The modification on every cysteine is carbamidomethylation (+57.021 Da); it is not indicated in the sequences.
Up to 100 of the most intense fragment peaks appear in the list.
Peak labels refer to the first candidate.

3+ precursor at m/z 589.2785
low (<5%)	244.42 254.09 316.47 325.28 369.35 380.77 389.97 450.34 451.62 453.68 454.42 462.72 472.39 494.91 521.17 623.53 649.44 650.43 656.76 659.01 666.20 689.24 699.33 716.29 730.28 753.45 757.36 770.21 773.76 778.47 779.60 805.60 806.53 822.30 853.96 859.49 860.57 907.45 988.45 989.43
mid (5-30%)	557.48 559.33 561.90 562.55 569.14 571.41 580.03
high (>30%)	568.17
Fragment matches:
450.34 → y3
521.17 → y4
649.44 → y5
778.47 → y6
805.60 → y13(2+)
325.28 → b3
859.49 → b7
494.91 → b8(2+)
559.33 → b9(2+)
623.53 → b10(2+)
659.01 → b11(2+)
650.43 → y5 iso1
779.60 → y6 iso1
860.57 → b7 iso1
Rank 1: RPAEDM[Oxidation]E[Methyl]EEQAFKR (80%)

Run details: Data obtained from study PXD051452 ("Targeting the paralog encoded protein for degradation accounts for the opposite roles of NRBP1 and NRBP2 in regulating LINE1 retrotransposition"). Organism of origin: Homo sapiens. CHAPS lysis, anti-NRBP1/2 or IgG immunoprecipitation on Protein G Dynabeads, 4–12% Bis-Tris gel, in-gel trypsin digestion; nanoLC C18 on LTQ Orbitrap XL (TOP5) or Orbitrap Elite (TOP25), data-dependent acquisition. Experimental condition: strain: MCF-7; material: cells; extract: immunoprecipitate, in-gel trypsin digest. Enzymatic digestion was performed using trypsin. Low-resolution MS/MS; allow 0.5 m/z on fragment masses.